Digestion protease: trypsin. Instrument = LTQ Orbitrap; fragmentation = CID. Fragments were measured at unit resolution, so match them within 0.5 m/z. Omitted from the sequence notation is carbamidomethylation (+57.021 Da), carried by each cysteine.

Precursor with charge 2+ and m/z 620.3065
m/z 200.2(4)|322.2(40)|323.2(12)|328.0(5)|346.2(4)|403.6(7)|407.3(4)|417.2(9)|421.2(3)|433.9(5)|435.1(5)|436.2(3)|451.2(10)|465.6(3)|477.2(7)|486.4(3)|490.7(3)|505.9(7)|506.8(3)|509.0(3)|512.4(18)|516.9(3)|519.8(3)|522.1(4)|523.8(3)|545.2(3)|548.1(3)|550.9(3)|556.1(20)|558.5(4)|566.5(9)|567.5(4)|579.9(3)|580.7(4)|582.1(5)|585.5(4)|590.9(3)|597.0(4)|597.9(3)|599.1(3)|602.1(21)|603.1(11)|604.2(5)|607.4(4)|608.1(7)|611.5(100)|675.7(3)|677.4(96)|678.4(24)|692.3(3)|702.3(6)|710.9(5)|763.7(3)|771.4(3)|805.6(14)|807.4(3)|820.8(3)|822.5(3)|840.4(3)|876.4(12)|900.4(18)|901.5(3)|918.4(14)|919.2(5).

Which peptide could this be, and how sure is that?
{"ESFAKPEEFR": "99%"}

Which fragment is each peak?
611.5 = prec-18^2+; 677.4 = y_5; 322.2 = y_2; 678.4 = y_5 iso1; 556.1 = y_9^2+; 900.4 = b_8-18; 512.4 = y_8^2+; 918.4 = b_8; 805.6 = y_6; 876.4 = y_7; 451.2 = y_3; 417.2 = b_4-18; 919.2 = b_8 iso1; 346.2 = b_3-18; 771.4 = b_7-18; 545.2 = b_5-18

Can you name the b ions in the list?
b8.

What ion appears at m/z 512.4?
The annotation at m/z 512.4 is y_8^2+, which stands for the last 8 residues (FAKPEEFR), charge 2+.